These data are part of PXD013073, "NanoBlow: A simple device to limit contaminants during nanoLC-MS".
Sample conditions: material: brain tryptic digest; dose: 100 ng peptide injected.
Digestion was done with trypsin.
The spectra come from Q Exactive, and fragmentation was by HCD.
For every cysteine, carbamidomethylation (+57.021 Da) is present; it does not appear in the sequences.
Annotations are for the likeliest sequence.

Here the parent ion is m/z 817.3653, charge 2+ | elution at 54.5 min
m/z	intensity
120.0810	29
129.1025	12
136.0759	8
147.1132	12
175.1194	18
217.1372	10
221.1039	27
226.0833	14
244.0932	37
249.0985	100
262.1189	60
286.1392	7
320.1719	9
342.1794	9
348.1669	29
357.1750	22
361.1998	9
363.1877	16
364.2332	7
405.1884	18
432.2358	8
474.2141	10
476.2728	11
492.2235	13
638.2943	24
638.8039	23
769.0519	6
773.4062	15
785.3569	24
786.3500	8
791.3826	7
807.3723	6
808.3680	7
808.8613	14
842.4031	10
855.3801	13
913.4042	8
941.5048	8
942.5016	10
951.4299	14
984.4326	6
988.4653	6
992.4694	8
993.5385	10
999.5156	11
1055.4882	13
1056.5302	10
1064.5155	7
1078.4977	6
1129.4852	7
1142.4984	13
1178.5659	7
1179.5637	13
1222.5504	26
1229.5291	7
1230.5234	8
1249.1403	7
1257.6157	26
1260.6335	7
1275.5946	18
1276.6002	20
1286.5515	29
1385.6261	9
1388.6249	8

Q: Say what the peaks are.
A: immonium F (120.0810) | y1+ (175.1194) | a2+ (221.1039) | b2+ (249.0985) | a3+ (320.1719) | b3+ (348.1669) | y2+ (361.1998) | b4+ (405.1884) | y3+ (432.2358) | b5-H2O+ (474.2141) | b5+ (492.2235) | precursor-CH4SO++ (785.3569) | y6-CH4SO+ (791.3826) | y6+ (855.3801) | y7+ (984.4326) | y9-CH4SO+ (1078.4977) | y9+ (1142.4984) | y11-CH4SO+ (1222.5504) | y10+ (1229.5291) | y10+ 13C (1230.5234) | y11+ (1286.5515) | y12+ (1385.6261)

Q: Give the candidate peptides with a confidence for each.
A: [-17.0265]-QHVGSSAEFM[+15.9949]EAWR
Estimated probability: 0.99
Alternative assignments: none found

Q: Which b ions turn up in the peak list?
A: b2, b3, b4 and b5.

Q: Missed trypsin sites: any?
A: Zero missed sites.